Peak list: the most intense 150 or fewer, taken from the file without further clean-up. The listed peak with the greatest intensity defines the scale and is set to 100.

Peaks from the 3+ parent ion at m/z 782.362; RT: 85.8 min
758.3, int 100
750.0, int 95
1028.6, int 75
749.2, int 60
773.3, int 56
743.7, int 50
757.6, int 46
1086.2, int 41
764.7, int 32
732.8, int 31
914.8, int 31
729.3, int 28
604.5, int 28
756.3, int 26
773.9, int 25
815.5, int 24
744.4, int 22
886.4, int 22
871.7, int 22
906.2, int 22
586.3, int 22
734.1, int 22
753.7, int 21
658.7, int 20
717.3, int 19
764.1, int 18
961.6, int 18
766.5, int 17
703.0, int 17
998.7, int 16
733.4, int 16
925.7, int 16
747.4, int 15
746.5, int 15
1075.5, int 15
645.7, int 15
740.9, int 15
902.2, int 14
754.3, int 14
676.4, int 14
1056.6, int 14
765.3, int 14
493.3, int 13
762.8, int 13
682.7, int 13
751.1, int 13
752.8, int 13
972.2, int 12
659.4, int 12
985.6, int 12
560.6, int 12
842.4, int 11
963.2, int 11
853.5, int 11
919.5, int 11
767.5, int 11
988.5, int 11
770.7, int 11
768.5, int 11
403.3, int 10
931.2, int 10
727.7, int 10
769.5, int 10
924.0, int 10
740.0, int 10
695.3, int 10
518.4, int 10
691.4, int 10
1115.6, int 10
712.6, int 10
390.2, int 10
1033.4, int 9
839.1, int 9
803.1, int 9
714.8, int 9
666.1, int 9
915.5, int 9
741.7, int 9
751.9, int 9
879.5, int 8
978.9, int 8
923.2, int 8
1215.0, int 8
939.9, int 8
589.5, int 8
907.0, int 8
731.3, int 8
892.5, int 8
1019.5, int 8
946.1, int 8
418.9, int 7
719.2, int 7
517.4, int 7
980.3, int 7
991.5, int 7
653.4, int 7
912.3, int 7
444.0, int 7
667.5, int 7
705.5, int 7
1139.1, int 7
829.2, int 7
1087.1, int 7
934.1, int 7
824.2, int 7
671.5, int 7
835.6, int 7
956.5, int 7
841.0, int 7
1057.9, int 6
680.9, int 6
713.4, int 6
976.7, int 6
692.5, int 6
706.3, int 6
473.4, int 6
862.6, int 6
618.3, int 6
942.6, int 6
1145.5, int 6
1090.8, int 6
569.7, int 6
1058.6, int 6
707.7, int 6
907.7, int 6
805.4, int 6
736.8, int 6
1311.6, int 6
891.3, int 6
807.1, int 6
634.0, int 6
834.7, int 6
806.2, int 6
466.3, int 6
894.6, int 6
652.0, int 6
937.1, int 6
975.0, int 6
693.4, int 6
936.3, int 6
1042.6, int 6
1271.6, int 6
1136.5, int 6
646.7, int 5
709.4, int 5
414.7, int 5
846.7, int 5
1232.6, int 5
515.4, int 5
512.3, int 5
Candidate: RGTGGVDTAAVADVY[+79.9663]DISNIDR (prob. 0.90); RGTGGVDTAAVADVYDIS[+79.9663]NIDR (prob. 0.10)
Too few site-determining ions to place the modification firmly.
Molecular formula: C94H154N29O39P
Explained intensity: 19%
Cleavages seen: 11 of 21
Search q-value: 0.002
From protein: Creatine kinase S-type, mitochondrial (Ckmt2, Q6P8J7)
Location: 354-375
Precursor neutral mass: 2344.064 Da
Order not shown by the fragments: R1-A10, D13-V14
Fragment annotation, assuming the first:
1028.6  b20^2
757.6  b15^2
1086.2  b21^2
914.8  b18^2
604.5  y5
886.4  b10
871.7  b17^2
586.3  b13^2 or y5-H2O
717.3  y6
1075.5  y8
1056.6  b12
493.3  b11^2
972.2  b19^2
985.6  b11
403.3  y3
517.4  y4
680.9  y11^2

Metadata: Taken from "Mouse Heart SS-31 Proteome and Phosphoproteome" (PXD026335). The material is from Mus musculus. Recorded for this sample: material: heart; extract: phosphopeptide enrichment (Fe-IMAC); method: LTQ Orbitrap Velos, CID ion trap MS/MS. Digestion was done with trypsin. The technique used to fragment the peptides was CID. MS2 resolution: low (0.5 m/z tolerance).